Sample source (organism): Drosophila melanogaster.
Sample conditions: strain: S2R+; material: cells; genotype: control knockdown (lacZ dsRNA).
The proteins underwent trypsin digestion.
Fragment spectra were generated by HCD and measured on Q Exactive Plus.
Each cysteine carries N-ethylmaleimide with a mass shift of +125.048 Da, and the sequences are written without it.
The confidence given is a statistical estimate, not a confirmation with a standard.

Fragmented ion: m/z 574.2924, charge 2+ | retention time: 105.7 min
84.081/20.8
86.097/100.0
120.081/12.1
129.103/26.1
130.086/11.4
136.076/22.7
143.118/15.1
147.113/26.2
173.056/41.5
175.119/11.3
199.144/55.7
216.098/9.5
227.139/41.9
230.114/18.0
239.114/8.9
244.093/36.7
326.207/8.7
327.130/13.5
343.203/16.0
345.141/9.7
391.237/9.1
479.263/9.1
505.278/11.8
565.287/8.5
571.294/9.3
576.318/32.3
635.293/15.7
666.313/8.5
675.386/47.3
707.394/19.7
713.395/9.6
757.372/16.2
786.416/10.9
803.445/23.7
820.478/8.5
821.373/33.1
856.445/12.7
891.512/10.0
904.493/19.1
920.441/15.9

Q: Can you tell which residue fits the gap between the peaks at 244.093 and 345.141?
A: A gap of 101.048 fits threonine (T), residue mass 101.048.

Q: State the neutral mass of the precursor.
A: 1146.570 Da, which is the difference m/z − 1.00728 multiplied by 2.

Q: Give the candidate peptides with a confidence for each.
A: DGATQVANMIK - 99%

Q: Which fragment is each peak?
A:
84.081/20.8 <imm(K-17)>
86.097/100.0 <imm(L/I)>
120.081/12.1 <?>
129.103/26.1 <y1-18>
130.086/11.4 <y1-17>
136.076/22.7 <?>
143.118/15.1 <?>
147.113/26.2 <y1>
173.056/41.5 <b2>
175.119/11.3 <?>
199.144/55.7 <?>
216.098/9.5 <a3>
227.139/41.9 <?>
230.114/18.0 <internal TQ>
239.114/8.9 <?>
244.093/36.7 <b3>
326.207/8.7 <?>
327.130/13.5 <b4-18>
343.203/16.0 <?>
345.141/9.7 <b4>
391.237/9.1 <y3>
479.263/9.1 <y9-18^2>
505.278/11.8 <y4>
565.287/8.5 <parent-18^2>
571.294/9.3 <?>
576.318/32.3 <y5>
635.293/15.7 <?>
666.313/8.5 <?>
675.386/47.3 <y6>
707.394/19.7 <?>
713.395/9.6 <?>
757.372/16.2 <?>
786.416/10.9 <y7-17>
803.445/23.7 <y7>
820.478/8.5 <?>
821.373/33.1 <?>
856.445/12.7 <?>
891.512/10.0 <?>
904.493/19.1 <y8>
920.441/15.9 <?>
Likely also present: RKDDVVLAITTTGTVK (3+), giving y7 at 707.394, b6 at 713.395, y8 at 820.478, y9 at 891.512